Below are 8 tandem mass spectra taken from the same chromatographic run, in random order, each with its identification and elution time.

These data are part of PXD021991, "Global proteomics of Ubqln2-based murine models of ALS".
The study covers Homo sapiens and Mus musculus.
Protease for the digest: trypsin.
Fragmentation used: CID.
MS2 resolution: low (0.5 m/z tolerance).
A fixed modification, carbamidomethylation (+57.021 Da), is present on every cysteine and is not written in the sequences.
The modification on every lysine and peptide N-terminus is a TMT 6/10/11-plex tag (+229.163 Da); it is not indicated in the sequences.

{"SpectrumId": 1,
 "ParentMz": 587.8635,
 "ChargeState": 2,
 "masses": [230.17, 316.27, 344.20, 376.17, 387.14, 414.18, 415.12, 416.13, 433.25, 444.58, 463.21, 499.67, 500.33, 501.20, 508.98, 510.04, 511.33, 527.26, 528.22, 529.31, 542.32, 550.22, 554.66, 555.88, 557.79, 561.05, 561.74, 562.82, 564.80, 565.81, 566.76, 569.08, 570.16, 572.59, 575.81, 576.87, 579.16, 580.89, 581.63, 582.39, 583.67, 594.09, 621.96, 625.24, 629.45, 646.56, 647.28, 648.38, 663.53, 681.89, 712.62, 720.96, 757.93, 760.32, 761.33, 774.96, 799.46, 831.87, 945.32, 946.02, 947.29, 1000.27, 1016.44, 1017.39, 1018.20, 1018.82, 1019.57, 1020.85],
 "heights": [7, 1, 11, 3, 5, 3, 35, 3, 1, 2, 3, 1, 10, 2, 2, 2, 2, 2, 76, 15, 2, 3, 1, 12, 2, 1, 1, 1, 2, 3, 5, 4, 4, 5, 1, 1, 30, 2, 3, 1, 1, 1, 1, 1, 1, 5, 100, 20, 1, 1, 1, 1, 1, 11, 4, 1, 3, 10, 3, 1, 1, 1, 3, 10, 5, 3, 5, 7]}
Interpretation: NAIPSSK - almost certain
Explained peaks: b1 = 344.20, y1 = 376.17, a2 = 387.14, b2 = 415.12, y2 = 463.21, a3 = 500.33, b3 = 528.22, b3+i = 529.31, y3 = 550.22, y4 = 647.28, y4+i = 648.38, y5 = 760.32, y5+i = 761.33, b6 = 799.46
tR = 35.0 min

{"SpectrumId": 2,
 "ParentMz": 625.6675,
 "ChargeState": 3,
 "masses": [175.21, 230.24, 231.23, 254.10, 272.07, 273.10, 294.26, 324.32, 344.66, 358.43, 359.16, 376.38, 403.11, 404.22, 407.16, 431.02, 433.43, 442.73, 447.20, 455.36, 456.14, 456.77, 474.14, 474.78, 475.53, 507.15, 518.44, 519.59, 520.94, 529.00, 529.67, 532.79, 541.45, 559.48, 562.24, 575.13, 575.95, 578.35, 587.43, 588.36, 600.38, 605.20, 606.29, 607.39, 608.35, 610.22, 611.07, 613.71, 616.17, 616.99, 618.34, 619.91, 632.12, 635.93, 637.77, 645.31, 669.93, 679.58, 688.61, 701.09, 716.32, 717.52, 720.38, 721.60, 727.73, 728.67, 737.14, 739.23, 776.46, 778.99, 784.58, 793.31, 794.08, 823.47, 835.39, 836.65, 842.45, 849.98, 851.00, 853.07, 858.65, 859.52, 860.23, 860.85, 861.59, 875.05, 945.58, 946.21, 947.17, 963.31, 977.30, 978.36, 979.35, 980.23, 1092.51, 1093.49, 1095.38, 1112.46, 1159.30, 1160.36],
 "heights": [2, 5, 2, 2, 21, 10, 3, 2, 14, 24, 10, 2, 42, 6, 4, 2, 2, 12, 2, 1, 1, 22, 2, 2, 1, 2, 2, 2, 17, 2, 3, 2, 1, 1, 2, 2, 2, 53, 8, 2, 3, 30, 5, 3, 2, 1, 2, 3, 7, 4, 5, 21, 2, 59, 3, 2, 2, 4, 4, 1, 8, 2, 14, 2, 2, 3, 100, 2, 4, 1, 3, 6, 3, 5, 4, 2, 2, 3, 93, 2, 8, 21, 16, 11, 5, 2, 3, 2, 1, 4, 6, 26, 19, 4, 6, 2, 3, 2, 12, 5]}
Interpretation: KEPVQDDSDLDR - almost certain
Explained peaks: y2-18 = 272.07, b2(2+) = 359.16, y3 = 403.11, y3+i = 404.22, b4(2+) = 456.77, b5(2+) = 520.94, b6(2+) = 578.35, b1 = 587.43, b1+i = 588.36, y5 = 605.20, y5+i = 606.29, precursor-18(3+) = 619.91, b7(2+) = 635.93, b2 = 716.32, y6 = 720.38, b9(2+) = 737.14, b10(2+) = 793.31, y7 = 835.39, b11(2+) = 851.00, y8 = 963.31, y10 = 1159.30, y10+i = 1160.36
tR = 38.0 min

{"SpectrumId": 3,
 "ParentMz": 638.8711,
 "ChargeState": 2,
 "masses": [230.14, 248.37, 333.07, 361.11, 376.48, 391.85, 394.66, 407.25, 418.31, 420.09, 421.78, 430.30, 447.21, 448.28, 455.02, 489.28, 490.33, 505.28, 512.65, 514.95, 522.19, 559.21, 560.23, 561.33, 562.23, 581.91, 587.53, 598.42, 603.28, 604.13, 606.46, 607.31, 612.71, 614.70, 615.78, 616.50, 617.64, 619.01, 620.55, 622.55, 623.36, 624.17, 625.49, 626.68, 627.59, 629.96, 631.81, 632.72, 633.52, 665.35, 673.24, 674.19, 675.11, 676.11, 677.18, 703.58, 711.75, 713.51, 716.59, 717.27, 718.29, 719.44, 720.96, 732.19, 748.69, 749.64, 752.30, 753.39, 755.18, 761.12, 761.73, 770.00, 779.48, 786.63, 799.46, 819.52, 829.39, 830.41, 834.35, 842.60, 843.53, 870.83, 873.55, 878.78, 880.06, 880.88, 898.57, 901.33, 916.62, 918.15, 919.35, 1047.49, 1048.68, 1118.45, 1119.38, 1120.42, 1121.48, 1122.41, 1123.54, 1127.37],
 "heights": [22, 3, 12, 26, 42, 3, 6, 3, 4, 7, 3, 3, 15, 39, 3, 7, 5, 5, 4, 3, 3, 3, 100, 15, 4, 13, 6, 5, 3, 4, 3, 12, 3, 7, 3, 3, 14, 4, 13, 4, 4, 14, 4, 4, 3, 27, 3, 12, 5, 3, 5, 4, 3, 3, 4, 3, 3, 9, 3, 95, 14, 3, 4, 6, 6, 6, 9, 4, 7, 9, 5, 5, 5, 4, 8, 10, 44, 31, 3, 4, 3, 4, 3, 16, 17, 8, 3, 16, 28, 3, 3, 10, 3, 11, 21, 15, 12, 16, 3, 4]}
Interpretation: MSPGDLAK - almost certain
Explained peaks: a1 = 333.07, b1 = 361.11, y1 = 376.48, a2 = 420.09, y2 = 447.21, b2 = 448.28, y3 = 560.23, y3+i = 561.33, precursor-18(2+) = 629.96, b5 = 717.27, b5+i = 718.29, y6 = 829.39, b7 = 901.33, y7 = 916.62
tR = 72.5 min

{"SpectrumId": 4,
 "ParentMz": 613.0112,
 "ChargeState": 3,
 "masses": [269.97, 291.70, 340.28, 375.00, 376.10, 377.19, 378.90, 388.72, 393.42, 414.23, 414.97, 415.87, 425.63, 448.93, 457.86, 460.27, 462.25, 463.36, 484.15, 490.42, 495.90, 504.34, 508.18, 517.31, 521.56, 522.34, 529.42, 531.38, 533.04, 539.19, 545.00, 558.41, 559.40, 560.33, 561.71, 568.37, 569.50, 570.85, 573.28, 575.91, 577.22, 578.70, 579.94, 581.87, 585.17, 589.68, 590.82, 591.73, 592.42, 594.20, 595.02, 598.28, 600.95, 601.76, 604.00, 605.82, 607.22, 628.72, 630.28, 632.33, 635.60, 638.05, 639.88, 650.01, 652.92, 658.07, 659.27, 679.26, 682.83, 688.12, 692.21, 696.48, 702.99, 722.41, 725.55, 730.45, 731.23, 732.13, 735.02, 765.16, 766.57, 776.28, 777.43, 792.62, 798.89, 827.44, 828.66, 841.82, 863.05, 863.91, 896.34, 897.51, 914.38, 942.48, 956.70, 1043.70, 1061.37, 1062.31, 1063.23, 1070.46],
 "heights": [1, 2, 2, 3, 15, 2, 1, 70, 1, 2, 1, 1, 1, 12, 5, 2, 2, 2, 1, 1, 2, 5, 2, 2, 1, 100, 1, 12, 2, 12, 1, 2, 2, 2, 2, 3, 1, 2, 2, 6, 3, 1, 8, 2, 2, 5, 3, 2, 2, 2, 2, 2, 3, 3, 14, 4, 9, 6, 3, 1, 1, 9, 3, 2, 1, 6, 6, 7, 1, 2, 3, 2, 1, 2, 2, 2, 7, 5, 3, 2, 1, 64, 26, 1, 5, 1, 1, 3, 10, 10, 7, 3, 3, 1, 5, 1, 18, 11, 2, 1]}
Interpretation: ALSSAPASFPPPPAAAR - almost certain
Explained peaks: y8(2+) = 388.72, b2 = 414.23, b8-18(2+) = 448.93, y9(2+) = 462.25, b9-18(2+) = 522.34, b9(2+) = 531.38, b10(2+) = 579.94, y12(2+) = 589.68, precursor-18(3+) = 607.22, y7 = 679.26, y8 = 776.28, y8+i = 777.43, b8 = 914.38, b9 = 1061.37, b9+i = 1062.31
tR = 102.7 min

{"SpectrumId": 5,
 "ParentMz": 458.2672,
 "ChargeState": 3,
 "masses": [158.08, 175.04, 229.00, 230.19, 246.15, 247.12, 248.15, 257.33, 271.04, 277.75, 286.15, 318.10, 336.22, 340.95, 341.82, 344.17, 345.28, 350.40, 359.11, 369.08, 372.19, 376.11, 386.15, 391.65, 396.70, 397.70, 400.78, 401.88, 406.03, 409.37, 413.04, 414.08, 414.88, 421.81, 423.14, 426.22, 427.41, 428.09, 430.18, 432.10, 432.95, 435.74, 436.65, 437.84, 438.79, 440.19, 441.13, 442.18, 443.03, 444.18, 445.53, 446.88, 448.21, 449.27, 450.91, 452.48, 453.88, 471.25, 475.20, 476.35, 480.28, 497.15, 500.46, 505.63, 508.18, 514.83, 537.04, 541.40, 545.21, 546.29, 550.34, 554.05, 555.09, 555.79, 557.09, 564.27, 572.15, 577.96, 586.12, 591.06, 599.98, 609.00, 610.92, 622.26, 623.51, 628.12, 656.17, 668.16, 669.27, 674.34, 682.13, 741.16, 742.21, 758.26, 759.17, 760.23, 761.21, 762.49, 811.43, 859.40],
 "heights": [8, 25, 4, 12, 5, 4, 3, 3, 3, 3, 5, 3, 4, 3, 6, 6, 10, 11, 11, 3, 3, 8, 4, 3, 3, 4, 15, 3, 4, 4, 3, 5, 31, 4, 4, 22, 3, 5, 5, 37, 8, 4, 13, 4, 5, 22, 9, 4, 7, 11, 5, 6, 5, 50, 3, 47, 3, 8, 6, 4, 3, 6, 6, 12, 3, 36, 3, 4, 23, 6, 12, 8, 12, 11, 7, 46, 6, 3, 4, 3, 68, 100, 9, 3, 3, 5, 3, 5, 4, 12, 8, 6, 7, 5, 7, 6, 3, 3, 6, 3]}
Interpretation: RQGQELSVAR - almost certain
Explained peaks: y1-17 = 158.08, y1 = 175.04, y2 = 246.15, y3 = 345.28, b4(2+) = 350.40, b1 = 386.15, b5(2+) = 414.88, y4 = 432.10, y4+i = 432.95, precursor-18(3+) = 452.48, b7(2+) = 514.83, y5 = 545.21, y5+i = 546.29, b8-17(2+) or b8-18(2+) = 555.79, b8(2+) = 564.27, b9(2+) = 599.98, y6 = 674.34, y8 = 859.40
tR = 16.0 min

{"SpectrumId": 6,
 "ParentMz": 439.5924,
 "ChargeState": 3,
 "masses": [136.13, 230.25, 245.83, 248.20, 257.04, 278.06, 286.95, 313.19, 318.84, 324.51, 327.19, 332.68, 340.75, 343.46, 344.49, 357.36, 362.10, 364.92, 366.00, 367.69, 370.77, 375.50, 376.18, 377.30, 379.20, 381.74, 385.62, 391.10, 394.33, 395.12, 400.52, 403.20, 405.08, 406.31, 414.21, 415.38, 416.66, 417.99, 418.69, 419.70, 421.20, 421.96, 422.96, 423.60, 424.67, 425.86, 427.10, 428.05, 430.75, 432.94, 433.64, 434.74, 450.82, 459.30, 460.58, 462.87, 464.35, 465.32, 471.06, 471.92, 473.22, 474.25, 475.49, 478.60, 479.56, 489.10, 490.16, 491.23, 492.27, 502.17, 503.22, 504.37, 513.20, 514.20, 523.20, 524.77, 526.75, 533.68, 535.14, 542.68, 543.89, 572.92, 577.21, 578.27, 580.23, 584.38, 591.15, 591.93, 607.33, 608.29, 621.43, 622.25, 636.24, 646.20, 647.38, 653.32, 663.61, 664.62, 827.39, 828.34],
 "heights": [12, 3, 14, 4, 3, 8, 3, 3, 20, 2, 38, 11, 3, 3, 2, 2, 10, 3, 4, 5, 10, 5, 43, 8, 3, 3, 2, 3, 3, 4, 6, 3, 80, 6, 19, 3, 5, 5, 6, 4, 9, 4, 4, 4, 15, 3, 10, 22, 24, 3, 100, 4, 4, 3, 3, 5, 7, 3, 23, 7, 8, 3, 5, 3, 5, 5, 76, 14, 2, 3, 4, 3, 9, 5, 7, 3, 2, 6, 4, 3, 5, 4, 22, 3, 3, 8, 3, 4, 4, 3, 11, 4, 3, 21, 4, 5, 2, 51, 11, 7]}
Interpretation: SFLSYNK - almost certain
Explained peaks: imm. Y = 136.13, y2(2+) = 245.83, y3(2+) = 327.19, b4(2+) = 332.68, y4(2+) = 370.77, y1 = 376.18, y1+i = 377.30, b5-18(2+) = 405.08, b5(2+) = 414.21, y5(2+) = 427.10, precursor-18(3+) = 433.64, b6(2+) = 471.06, y2 = 490.16, y2+i = 491.23, b3 = 577.21, b3+i = 578.27, b4-18 = 646.20, b4-18+i = 647.38, y3 = 653.32, b5 = 827.39, b5+i = 828.34
tR = 90.1 min

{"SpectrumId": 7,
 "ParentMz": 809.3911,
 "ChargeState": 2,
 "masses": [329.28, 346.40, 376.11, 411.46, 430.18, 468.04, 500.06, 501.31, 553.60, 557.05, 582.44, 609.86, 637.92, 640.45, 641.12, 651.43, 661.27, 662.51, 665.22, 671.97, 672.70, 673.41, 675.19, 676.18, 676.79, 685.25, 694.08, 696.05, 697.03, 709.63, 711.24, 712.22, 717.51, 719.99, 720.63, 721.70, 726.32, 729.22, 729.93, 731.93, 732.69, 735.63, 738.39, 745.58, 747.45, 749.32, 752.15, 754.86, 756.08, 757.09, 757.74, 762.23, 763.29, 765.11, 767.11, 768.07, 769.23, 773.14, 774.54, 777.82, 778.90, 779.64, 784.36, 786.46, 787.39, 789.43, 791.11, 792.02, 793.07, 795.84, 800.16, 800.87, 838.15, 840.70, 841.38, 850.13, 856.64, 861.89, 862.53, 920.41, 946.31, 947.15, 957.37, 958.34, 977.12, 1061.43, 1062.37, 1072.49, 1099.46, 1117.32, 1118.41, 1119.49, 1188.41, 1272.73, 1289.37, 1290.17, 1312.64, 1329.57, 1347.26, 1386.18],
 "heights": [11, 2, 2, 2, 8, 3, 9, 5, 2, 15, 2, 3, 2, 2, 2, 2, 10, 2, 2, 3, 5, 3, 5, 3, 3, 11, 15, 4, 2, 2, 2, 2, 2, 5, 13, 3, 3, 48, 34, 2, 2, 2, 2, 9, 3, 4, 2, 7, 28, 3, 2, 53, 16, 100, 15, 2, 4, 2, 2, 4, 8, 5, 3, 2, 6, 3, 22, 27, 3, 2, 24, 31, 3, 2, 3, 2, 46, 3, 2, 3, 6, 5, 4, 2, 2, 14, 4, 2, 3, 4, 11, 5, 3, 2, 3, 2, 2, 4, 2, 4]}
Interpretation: VTACTPSDGPGGGAAA - almost certain
Explained peaks: b1 = 329.28, b2 = 430.18, y7 = 500.06, b3 = 501.31, y8 = 557.05, b4 = 661.27, b5 = 762.23, b5+i = 763.29, precursor-18(2+) = 800.16, b6-18 = 841.38, y11 = 856.64, b7 = 946.31, y12 = 957.37, y12+i = 958.34, b8 = 1061.43, b8+i = 1062.37, y13-18 = 1099.46, y13 = 1117.32, b9 = 1118.41, b9+i = 1119.49, y14 = 1188.41, y15 = 1289.37, b12 = 1329.57
tR = 46.8 min

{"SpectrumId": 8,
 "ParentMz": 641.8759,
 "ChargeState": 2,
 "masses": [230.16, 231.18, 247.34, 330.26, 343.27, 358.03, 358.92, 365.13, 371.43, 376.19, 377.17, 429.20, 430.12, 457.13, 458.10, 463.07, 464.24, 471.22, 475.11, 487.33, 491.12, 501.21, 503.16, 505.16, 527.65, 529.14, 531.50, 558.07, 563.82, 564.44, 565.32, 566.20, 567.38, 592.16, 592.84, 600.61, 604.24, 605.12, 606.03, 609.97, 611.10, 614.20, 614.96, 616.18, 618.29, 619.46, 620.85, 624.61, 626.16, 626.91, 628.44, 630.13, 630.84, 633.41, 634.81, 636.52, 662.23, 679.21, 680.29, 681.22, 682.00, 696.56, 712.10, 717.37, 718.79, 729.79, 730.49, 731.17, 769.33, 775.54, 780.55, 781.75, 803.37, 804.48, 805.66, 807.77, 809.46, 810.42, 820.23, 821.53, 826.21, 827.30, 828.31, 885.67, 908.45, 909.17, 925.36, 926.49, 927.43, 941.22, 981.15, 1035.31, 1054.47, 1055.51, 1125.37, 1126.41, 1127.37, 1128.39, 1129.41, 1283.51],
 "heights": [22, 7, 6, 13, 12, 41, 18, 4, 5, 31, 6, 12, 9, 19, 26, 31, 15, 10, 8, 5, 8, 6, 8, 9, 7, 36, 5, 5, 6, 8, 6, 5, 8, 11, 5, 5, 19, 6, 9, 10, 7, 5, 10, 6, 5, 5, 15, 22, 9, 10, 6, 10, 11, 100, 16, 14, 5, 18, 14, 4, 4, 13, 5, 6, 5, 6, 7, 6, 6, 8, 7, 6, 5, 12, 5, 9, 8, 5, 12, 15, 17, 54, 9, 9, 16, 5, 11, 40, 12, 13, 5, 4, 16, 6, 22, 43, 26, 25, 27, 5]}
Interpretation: QVFSESK - highly likely
Explained peaks: b1 = 358.03, y1 = 376.19, y1+i = 377.17, a2 = 429.20, b2 = 457.13, y2 = 463.07, y3 = 592.16, b3 = 604.24, b3+i = 605.12, y4-17 = 662.23, y4 = 679.21, b5 = 820.23, y5 = 826.21, y6 = 925.36
tR = 51.8 min